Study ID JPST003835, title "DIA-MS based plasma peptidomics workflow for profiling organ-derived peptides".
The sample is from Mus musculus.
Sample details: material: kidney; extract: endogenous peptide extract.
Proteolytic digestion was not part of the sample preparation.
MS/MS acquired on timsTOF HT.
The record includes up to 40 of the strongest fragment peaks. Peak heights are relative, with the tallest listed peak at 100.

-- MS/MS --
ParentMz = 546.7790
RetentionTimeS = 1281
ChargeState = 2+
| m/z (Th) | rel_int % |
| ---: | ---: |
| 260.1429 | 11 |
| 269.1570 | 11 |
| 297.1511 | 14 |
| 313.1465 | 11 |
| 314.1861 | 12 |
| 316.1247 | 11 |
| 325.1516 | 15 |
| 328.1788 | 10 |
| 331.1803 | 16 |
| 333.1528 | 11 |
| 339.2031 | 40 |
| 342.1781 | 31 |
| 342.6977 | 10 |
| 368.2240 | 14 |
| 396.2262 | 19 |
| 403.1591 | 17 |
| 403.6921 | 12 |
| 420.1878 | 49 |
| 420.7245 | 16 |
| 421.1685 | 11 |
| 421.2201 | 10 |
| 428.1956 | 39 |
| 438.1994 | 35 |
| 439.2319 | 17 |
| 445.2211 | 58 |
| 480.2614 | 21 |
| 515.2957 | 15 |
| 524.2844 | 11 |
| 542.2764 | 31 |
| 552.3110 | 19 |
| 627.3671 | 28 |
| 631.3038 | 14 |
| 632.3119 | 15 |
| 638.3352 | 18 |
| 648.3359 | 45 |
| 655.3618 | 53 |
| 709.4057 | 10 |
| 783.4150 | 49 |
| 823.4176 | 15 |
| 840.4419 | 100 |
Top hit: MKANPIQGFS (0.99)
Mods: none
Chemical formula: C48H77N13O14S
Backbone bonds with an ion: 7 of 9
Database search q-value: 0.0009
Protein: Cytochrome c oxidase subunit 4 isoform 1, mitochondrial (Cox4i1, P19783)
Residues: 148-157
Order not fixed by the main ion series: M1-K2, F9-S10
Peaks accounted for:
y4	438.1994
y6	648.3359
b2	260.1429
b3	331.1803
b4	445.2211
b5	542.2764
b6	655.3618
b7	783.4150
b8	840.4419
b8²⁺	420.7245
y4-H2O	420.1878
y4-NH3	421.1685
y6-NH3	631.3038
b4-NH3	428.1956
b6-NH3	638.3352
b8-NH3	823.4176
a6	627.3671
internal PIQ	339.2031
internal ANPI	396.2262